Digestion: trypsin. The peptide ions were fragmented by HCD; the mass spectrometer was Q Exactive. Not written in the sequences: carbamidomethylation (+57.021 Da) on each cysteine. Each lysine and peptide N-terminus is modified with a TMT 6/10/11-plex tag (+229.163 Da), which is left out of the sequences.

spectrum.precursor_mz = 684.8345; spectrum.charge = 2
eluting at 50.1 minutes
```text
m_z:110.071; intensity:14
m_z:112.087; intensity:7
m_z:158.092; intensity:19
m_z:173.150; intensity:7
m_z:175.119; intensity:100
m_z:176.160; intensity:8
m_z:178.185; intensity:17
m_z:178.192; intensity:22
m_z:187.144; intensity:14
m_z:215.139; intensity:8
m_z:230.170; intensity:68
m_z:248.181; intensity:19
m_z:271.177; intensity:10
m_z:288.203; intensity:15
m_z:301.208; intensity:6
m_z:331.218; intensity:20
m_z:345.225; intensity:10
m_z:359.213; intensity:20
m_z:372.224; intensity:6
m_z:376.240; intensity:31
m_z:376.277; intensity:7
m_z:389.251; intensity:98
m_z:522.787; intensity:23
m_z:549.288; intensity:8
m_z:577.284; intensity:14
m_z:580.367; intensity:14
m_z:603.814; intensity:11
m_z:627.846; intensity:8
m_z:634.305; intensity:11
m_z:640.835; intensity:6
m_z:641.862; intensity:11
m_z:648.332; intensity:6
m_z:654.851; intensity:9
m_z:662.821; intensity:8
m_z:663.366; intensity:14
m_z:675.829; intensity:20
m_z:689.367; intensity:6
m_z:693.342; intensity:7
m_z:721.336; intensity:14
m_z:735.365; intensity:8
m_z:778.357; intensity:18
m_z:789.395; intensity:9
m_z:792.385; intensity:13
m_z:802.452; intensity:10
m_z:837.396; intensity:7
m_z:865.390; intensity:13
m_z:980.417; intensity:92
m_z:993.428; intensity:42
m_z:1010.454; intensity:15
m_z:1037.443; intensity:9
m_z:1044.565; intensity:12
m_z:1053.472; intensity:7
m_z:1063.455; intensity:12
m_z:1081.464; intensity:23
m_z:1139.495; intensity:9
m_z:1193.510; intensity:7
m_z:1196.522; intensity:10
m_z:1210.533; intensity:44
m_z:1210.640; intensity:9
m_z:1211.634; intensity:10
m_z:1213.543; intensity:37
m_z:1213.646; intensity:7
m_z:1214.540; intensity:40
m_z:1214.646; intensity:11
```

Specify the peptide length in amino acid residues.
10 amino acid residues.

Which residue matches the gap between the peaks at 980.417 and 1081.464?
The distance between the peaks is 101.047, which fits the residue mass of threonine (T), 101.048.

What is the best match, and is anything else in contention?
EW[Dioxidation]GSGSDTLR
Confidence: strong, 90%

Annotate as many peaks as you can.
y1+ at 175.12; y2+ at 288.20; y3+ at 389.25; y6+ at 648.33; y7+ at 735.37; y8+ at 792.39; y9+ at 1010.45; b1+ at 359.21; b2+ at 577.28; b3+ at 634.31; b4+ at 721.34; b5+ at 778.36; b6+ at 865.39; b7+ at 980.42; b8+ at 1081.46; y1-NH3+ at 158.09; y2-NH3+ at 271.18; y3-NH3+ at 372.22; y9-NH3+ at 993.43; b8-H2O+ at 1063.46; a1+ at 331.22; a2+ at 549.29; a4+ at 693.34; a6+ at 837.40; a8+ at 1053.47; precursor-H2O++ at 675.83; int. TL-CO at 187.14; int. TL at 215.14; imm. R-NH3 at 112.09; intact tag at 230.17

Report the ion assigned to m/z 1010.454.
m/z 1010.454 corresponds to y9+, i.e. the last 9 residues (WGSGSDTLR), charge 1+.

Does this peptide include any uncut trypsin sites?
There are none.

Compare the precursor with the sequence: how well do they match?
Error in ppm: +1.8 (calculated m/z 684.8333).